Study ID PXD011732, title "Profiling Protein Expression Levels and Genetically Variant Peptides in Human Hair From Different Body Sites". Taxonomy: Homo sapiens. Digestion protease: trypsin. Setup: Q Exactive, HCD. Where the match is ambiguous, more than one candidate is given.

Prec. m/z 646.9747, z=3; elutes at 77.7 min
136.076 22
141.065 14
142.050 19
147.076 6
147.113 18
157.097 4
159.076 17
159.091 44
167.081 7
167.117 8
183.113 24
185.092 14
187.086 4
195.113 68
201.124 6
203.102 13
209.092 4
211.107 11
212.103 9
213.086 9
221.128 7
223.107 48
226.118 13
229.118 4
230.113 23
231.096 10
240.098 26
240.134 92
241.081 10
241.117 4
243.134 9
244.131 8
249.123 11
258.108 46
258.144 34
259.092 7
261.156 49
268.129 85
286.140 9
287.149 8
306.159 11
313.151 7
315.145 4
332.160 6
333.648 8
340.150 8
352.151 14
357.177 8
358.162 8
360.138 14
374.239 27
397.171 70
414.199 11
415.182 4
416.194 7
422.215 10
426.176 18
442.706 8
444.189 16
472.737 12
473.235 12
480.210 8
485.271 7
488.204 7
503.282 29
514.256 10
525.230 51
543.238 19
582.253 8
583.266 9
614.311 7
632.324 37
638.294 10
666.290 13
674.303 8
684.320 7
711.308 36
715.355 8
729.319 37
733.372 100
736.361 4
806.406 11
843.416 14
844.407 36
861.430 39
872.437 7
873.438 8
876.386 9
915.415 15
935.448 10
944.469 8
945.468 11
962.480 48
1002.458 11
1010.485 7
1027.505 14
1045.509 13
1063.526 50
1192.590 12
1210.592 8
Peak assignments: 147.113 -> y1; 261.156 -> y2; 374.239 -> y3; 503.282 -> y4; 632.324 -> y5; 733.372 -> y6; 861.430 -> y7; 962.480 -> y8; 1063.526 -> y9; 1210.592 -> y10; 286.140 -> b2; 415.182 -> b3; 543.238 -> b4; 729.319 -> b5; 876.386 -> b6; 244.131 -> y2-NH3; 485.271 -> y4-H2O; 614.311 -> y5-H2O; 715.355 -> y6-H2O; 843.416 -> y7-H2O; 844.407 -> y7-NH3; 422.215 -> y7-H2O^2; 944.469 -> y8-H2O; 472.737 -> y8-H2O^2; 1045.509 -> y9-H2O; 1192.590 -> y10-H2O; 268.129 -> b2-H2O; 397.171 -> b3-H2O; 525.230 -> b4-H2O; 711.308 -> b5-H2O; 159.076 -> a1; 258.144 -> a2; 185.092 -> int. TT-H2O; 201.124 -> int. VE-CO; 203.102 -> int. TT; 211.107 -> int. VE-H2O; 212.103 -> int. TQ-H2O; 213.086 -> int. TE-H2O; 221.128 -> int. FT-CO; 229.118 -> int. VE; 230.113 -> int. TQ; 231.096 -> int. TE; 240.098 -> int. EQ-H2O; 241.081 -> int. EE-H2O; 243.134 -> int. EL; 249.123 -> int. FT; 258.108 -> int. EQ; 259.092 -> int. EE; 287.149 -> int. QW-CO; 315.145 -> int. QW; 357.177 -> int. VEQ; 360.138 -> int. TEE; 426.176 -> int. EQW-H2O; 444.189 -> int. EQW; 159.091 -> imm W; 473.235 -> y8-H2O^2 iso1
Candidate sequences: {"E[Carbamidomethyl]VEQWFTTQTEELNK": "35%", "EVE[Carbamidomethyl]QWFTTQTEELNK": "15%", "[Carbamidomethyl]-EVEQWFTTQTEELNK": "15%"}
Positional isomers that this scan does not fully resolve.
Measured neutral mass: 1937.902 Da